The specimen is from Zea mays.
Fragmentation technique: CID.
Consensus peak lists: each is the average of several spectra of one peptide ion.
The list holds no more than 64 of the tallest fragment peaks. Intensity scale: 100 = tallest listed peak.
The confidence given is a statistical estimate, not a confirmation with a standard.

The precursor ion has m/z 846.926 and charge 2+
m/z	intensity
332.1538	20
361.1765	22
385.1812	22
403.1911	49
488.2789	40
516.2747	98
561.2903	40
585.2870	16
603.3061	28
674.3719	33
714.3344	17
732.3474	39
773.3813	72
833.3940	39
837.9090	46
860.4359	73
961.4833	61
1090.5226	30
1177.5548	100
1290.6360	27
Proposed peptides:
- FPSAISETGEITVEGR - 0.99
Formula: C73H117N19O27 | Calculated mass: 1691.8366 Da | Bond coverage: 10 of 15
Marked peaks:
ion	m/z
b3	332.1538
y3	361.1765
b4-H2O	385.1812
b4	403.1911
a5	488.2789
b5	516.2747
y5	561.2903
internal PSAISE	585.2870
b6	603.3061
y6	674.3719
b7-H2O	714.3344
b7	732.3474
y15^2+	773.3813
b8	833.3940
parent-H2O^2+	837.9090
y8	860.4359
y9	961.4833
y10	1090.5226
y11	1177.5548
y12	1290.6360